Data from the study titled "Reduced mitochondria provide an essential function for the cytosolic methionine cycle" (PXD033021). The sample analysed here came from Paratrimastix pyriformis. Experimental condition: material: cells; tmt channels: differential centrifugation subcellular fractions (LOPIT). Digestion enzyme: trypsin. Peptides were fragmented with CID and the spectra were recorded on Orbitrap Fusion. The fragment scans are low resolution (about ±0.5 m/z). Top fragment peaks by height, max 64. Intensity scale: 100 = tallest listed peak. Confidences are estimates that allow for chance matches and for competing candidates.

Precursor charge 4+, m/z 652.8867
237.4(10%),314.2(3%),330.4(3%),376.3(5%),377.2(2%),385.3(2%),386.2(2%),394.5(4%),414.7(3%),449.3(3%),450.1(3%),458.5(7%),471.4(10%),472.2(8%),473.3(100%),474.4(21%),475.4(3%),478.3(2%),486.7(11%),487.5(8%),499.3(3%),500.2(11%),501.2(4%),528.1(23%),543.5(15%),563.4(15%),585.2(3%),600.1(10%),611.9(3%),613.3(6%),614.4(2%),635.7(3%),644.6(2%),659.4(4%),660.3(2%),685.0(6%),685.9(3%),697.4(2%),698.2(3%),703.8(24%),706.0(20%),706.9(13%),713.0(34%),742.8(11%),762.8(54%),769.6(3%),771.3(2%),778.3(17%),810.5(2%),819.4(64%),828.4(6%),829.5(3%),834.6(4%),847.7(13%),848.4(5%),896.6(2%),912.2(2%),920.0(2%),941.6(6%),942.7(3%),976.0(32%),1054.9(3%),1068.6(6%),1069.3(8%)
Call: (+229.16)-GVINSAGLLADGLLLGQQWPK(+229.16)
Estimated probability: 0.99
Formula: C114[13C]8H200N28[15N]2O32 | Bonds covered: 15 of 20 | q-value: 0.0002 | Source protein: Narbonolide/10-deoxymethynolide synthase PikA1 (PAPYR_8948, A0ABQ8U9J5) | Location: 4828-4848 | Protein's organism: Paratrimastix pyriformis | Measured neutral mass: 2607.518 Da
Marked peaks:
237.4(10%) = y2²⁺,314.2(3%) = none,330.4(3%) = none,376.3(5%) = y1,377.2(2%) = none,385.3(2%) = none,386.2(2%) = none,394.5(4%) = none,414.7(3%) = none,449.3(3%) = none,450.1(3%) = none,458.5(7%) = none,471.4(10%) = a3 or b8²⁺,472.2(8%) = none,473.3(100%) = y2,474.4(21%) = y2 13C,475.4(3%) = none,478.3(2%) = none,486.7(11%) = y6²⁺,487.5(8%) = none,499.3(3%) = b3,500.2(11%) = none,501.2(4%) = none,528.1(23%) = none,543.5(15%) = y7²⁺,563.4(15%) = b10²⁺,585.2(3%) = none,600.1(10%) = y8²⁺,611.9(3%) = none,613.3(6%) = b4,614.4(2%) = b4 13C,635.7(3%) = none,644.6(2%) = none,659.4(4%) = y3,660.3(2%) = y3 13C,685.0(6%) = y10²⁺,685.9(3%) = none,697.4(2%) = none,698.2(3%) = none,703.8(24%) = none,706.0(20%) = b13²⁺,706.9(13%) = none,713.0(34%) = none,742.8(11%) = y11²⁺,762.8(54%) = b14²⁺,769.6(3%) = none,771.3(2%) = b6,778.3(17%) = y12²⁺,810.5(2%) = none,819.4(64%) = b15²⁺,828.4(6%) = b7,829.5(3%) = b7 13C,834.6(4%) = y13²⁺,847.7(13%) = b16²⁺,848.4(5%) = none,896.6(2%) = none,912.2(2%) = none,920.0(2%) = none,941.6(6%) = b8,942.7(3%) = b8 13C,976.0(32%) = b18²⁺,1054.9(3%) = none,1068.6(6%) = none,1069.3(8%) = none